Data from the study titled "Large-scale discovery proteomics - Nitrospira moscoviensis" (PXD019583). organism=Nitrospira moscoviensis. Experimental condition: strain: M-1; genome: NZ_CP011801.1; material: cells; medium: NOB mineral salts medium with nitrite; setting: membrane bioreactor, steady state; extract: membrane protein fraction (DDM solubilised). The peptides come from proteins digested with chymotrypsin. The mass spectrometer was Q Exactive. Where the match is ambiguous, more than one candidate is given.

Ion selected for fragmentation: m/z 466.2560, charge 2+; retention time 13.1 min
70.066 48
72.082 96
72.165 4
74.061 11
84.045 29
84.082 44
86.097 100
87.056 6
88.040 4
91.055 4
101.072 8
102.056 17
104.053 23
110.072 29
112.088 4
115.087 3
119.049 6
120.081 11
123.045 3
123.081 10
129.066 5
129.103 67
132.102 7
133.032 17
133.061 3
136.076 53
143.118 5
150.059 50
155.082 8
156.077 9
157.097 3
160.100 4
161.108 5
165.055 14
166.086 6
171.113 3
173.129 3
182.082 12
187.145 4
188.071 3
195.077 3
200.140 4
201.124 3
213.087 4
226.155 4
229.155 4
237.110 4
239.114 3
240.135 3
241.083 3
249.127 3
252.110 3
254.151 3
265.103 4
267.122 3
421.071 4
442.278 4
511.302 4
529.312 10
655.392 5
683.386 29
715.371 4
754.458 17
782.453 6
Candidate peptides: {"SRVVSPGVM": "98%"}
Mods: none
Formula: C39H70N12O12S
Monoisotopic mass: 930.4957 Da
Mass error: +1.9 ppm
Protein: Putative General secretion pathway protein D (NITMOv2_3369, A0A0K2GFN2)
Residues: 248-256
Species: Nitrospira moscoviensis
Specificity: one end was not made by the enzyme
Fragment annotation: 150.059 (y1+); 249.127 (y2+); 442.278 (b4+); 529.312 (b5+); 683.386 (b7+); 782.453 (b8+); 511.302 (b5-H2O+); 655.392 (a7+); 754.458 (a8+); 254.151 (int(PGV)); 70.066 (immonium P); 72.082 (immonium V); 104.053 (immonium M); 112.088 (immonium R-NH3)